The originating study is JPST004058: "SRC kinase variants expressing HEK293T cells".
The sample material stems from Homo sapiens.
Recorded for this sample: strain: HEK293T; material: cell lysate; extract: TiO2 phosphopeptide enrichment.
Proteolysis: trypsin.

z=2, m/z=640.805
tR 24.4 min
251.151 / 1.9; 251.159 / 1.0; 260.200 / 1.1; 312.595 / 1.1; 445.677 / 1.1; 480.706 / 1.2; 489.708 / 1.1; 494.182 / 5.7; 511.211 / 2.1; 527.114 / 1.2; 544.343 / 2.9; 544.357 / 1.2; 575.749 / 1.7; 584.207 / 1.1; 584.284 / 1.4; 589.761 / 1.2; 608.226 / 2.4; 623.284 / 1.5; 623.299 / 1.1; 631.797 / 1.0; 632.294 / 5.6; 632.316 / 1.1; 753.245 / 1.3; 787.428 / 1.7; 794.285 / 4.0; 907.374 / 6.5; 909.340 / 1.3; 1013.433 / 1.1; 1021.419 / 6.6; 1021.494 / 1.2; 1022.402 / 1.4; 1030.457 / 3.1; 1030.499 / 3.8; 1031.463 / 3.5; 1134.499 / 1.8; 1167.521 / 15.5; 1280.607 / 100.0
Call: LHY[Phospho]NEGLNIK 99%
Modified residues: phosphorylation on Y3
Chemical formula: C54H86N15O19P
Cleavages seen: 9 of 9
Precursor neutral mass: 1279.595 Da
Annotation: {"251.151": "b2", "260.200": "y2", "445.677": "b7-NH3^2", "494.182": "b3", "511.211": "b8^2", "544.343": "y5", "575.749": "y9-NH3^2", "608.226": "b4", "631.797": "prec-H2O^2", "632.294": "prec-NH3^2", "787.428": "y7", "794.285": "b6", "907.374": "b7", "1013.433": "y8-NH3", "1021.419": "b8", "1030.457": "y8", "1031.463": "y8 isotope", "1134.499": "b9", "1167.521": "y9", "1280.607": "prec"}